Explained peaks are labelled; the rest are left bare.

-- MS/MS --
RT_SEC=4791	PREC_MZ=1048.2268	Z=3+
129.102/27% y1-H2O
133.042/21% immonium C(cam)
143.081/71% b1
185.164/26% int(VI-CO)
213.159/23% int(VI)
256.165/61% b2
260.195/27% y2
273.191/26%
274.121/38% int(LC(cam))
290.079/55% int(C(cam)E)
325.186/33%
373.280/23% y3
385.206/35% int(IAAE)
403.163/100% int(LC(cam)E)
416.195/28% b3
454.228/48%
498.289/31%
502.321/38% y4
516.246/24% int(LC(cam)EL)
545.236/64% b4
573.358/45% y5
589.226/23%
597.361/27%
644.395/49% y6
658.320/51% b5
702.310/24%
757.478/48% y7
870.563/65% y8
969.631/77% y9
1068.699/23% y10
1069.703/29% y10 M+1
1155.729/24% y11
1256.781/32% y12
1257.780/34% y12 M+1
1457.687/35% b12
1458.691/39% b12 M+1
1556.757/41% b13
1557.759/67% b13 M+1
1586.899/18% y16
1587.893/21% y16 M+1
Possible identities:
#1 (carb)-VLC(cam)ELADLQDKEVGDGTTSVVIIAAELLK 99%
Formula: C136H232N34O48S
Error: +3.4 ppm
Intensity explained: 87%
Protein match: T-complex protein 1 subunit alpha (TCP1, P17987)

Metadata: Material from Homo sapiens was analysed. Sample details: clinical group: histologically normal; time: fetal; material: testis; extract: basic reversed-phase peptide fractionation; method: basic reversed-phase fractionation, LTQ Orbitrap Elite; fraction: 14. The digest was prepared with trypsin. Precursor fragmentation: HCD.